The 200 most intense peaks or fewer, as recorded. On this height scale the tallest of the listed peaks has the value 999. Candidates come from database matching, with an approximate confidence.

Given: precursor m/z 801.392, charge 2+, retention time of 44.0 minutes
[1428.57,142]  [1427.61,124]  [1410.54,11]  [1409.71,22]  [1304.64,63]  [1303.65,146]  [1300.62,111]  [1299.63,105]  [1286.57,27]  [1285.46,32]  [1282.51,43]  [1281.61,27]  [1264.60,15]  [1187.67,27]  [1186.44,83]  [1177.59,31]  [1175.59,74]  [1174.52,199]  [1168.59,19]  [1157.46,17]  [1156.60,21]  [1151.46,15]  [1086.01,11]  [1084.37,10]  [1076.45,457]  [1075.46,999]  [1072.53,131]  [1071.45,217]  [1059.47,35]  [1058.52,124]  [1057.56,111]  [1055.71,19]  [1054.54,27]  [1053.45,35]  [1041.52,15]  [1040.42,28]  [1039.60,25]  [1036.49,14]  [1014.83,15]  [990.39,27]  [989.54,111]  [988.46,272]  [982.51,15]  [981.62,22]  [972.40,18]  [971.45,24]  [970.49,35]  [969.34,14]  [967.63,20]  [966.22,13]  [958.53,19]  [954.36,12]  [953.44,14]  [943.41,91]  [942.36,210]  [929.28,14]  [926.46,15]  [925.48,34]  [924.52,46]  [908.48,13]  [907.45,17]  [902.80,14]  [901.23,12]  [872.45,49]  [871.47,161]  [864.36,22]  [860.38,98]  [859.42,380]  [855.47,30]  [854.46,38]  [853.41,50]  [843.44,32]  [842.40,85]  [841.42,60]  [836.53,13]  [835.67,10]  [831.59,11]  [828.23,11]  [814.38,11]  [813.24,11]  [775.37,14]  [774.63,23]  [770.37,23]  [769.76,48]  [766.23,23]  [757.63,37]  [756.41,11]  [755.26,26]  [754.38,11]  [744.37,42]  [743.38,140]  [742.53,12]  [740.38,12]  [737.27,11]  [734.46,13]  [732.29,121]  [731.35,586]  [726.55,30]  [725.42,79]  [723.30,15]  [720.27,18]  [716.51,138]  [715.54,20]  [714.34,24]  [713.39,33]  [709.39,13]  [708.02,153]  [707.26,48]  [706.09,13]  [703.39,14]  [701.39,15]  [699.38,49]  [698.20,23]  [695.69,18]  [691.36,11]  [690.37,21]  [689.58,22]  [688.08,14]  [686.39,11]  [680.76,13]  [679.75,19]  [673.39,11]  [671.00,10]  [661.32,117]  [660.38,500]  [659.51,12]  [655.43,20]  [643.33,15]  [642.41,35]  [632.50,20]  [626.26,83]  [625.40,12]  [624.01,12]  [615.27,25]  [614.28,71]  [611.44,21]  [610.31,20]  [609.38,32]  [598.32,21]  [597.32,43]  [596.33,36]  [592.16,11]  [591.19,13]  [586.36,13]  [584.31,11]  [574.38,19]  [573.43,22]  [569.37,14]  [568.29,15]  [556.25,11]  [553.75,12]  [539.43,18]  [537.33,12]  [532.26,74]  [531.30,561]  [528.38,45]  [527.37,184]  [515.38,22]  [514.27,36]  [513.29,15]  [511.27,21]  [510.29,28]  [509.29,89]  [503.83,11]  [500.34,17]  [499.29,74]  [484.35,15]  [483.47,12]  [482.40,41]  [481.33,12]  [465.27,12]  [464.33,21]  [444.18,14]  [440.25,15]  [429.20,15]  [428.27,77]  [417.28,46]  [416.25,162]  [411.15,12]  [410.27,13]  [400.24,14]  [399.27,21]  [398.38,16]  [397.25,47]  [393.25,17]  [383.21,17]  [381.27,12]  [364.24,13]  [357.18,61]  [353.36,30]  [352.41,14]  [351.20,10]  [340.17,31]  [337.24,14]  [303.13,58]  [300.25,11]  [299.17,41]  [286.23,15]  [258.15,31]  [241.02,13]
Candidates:
#1 GLQEVSEQAEDLQR: 0.99
Modifications: none; Monoisotopic mass: 1600.7693 Da; Explained intensity: 73%; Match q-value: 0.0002; Measured neutral mass: 1600.769 Da
Fragment matches: [(299.17, "b3+"), (303.13, "y2+"), (399.27, "y3-NH3+"), (416.25, "y3+"), (417.28, "y3+ 13C"), (428.27, "b4+"), (429.20, "b4+ 13C"), (499.29, "a5+"), (509.29, "b5-H2O+"), (514.27, "y4-NH3+"), (527.37, "b5+"), (528.38, "b5+ 13C"), (531.30, "y4+"), (532.26, "y4+ 13C"), (596.33, "b6-H2O+"), (597.32, "b6-NH3+"), (598.32, "b6-NH3+ 13C"), (614.28, "b6+"), (615.27, "b6+ 13C"), (642.41, "y5-H2O+"), (660.38, "y5+"), (661.32, "y5+ 13C"), (713.39, "y6-H2O+"), (716.51, "y12++"), (725.42, "b7-H2O+"), (726.55, "b7-H2O+ 13C"), (731.35, "y6+"), (732.29, "y6+ 13C"), (743.38, "b7+"), (744.37, "b7+ 13C"), (841.42, "y7-H2O+"), (842.40, "y7-NH3+"), (853.41, "b8-H2O+"), (859.42, "y7+"), (860.38, "y7+ 13C"), (871.47, "b8+"), (872.45, "b8+ 13C"), (924.52, "b9-H2O+"), (942.36, "b9+"), (943.41, "b9+ 13C"), (970.49, "y8-H2O+"), (988.46, "y8+"), (989.54, "y8+ 13C"), (1053.45, "b10-H2O+"), (1057.56, "y9-H2O+"), (1058.52, "y9-NH3+"), (1059.47, "y9-NH3+ 13C"), (1071.45, "b10+"), (1072.53, "b10+ 13C"), (1075.46, "y9+"), (1076.45, "y9+ 13C"), (1156.60, "y10-H2O+"), (1157.46, "y10-H2O+ 13C"), (1174.52, "y10+"), (1175.59, "y10+ 13C"), (1186.44, "b11+"), (1281.61, "b12-H2O+"), (1282.51, "b12-NH3+"), (1299.63, "b12+"), (1303.65, "y11+"), (1304.64, "y11+ 13C"), (1409.71, "b13-H2O+"), (1410.54, "b13-H2O+ 13C"), (1427.61, "b13+")]

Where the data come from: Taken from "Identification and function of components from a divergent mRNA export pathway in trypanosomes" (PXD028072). The sample comes from Trypanosoma cruzi Dm28c. Experimental condition: strain: Dm28c; genotype: wild type. For digestion, trypsin was used. These spectra were measured on LTQ Orbitrap XL ETD. The fragment scans are low resolution (about ±0.5 m/z).